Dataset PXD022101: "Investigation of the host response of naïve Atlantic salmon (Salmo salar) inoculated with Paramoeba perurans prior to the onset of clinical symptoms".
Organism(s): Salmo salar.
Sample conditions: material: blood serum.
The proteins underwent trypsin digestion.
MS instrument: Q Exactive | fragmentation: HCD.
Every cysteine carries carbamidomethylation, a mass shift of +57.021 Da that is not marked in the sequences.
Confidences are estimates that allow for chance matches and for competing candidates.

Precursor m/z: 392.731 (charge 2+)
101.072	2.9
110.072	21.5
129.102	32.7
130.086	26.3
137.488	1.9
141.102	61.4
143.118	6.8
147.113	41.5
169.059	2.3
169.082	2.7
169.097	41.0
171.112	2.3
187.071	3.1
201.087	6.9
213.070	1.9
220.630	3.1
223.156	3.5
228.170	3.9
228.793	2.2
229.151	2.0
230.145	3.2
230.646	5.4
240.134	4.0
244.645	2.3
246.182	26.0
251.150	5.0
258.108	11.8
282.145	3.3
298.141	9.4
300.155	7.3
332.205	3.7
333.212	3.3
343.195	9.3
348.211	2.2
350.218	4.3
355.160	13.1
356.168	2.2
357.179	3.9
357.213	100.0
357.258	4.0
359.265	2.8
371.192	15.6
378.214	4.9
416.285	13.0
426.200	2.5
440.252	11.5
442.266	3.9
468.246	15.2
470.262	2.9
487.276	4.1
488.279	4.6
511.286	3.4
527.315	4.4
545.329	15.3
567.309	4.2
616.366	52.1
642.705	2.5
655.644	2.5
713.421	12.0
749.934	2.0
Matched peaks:
y1 147.113
y2 246.182
y3 359.265
y4 416.285
y5 545.329
y6 616.366
y7 713.421
y7++ 357.213
b2 169.097
b3 240.134
b5 426.200
y1-H2O 129.102
y1-NH3 130.086
y2-H2O 228.170
y5-H2O 527.315
y7-H2O++ 348.211
a2 141.102
internal GI-CO 143.118
internal EG-H2O 169.059
internal GI 171.112
internal EG 187.071
internal AE 201.087
internal AEG 258.108
internal EGI-H2O 282.145
internal PAE 298.141
internal EGI 300.155
internal PAEG 355.160
internal AEGI 371.192
internal PAEGI 468.246
internal PAEGIV 567.309
Rank 1: APAEGIVK, very high
Modified residues: none
Molecular formula: C35H61N9O11
Theoretical neutral mass: 783.4491 Da
Matched intensity: 81%
Backbone bonds with an ion: 7 of 7
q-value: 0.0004
Neutral mass: 783.447 Da
Stretches of unproven order: none